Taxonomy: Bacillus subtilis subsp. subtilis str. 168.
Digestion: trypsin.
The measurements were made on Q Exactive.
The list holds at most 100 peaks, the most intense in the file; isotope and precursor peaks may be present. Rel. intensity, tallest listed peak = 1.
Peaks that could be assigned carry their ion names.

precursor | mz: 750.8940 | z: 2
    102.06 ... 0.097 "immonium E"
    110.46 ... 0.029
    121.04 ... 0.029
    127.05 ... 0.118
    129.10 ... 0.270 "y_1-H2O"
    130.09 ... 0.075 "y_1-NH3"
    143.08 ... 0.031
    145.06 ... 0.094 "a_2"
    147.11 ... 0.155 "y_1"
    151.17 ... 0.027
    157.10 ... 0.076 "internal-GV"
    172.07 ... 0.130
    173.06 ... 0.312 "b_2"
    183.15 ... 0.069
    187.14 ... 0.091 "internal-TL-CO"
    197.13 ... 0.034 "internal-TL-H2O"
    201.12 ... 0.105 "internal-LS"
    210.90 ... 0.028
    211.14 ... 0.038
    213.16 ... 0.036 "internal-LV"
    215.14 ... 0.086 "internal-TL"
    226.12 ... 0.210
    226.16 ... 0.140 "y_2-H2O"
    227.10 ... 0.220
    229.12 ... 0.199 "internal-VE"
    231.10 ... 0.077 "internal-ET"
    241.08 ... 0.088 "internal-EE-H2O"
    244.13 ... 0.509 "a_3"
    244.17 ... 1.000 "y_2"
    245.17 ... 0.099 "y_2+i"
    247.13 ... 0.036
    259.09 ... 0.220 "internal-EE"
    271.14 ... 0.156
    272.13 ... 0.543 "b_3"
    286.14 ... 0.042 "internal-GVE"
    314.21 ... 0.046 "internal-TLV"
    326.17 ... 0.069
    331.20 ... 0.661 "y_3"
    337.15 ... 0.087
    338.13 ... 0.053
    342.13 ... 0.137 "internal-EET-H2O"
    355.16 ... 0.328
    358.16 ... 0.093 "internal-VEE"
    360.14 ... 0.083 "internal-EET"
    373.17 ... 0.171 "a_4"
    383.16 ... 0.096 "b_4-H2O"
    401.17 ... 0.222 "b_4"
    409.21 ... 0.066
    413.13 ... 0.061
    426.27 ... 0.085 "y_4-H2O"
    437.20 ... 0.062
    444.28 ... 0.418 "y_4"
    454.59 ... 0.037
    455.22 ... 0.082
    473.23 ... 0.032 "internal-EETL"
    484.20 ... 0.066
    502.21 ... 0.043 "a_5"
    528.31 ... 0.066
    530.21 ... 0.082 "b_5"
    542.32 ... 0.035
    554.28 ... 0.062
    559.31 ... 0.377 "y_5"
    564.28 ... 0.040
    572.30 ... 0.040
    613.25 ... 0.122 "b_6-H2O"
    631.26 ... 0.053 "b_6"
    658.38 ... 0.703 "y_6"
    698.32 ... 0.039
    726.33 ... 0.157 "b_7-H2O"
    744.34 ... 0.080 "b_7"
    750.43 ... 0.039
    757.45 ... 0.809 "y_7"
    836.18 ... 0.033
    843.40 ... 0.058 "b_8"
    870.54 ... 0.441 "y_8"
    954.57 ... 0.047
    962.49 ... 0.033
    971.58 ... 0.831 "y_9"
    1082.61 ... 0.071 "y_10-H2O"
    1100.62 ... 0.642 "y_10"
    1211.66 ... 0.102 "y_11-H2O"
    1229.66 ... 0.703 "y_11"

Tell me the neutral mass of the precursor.
1499.773 Da, where the mass equals 2 times (m/z − 1.00728).

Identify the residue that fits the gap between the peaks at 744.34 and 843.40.
For a gap of 99.06, the match is valine (V), with residue mass 99.07.

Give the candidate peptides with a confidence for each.
N(deam)GVEETLVVDLSPK
Reliability: 0.99
Other contenders: -

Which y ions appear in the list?
y1, y2, y3, y4, y5, y6, y7, y8, y9, y10 and y11.

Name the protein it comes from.
Putative tRNA-binding protein YtpR (ytpR, O34943), residues 82 to 95.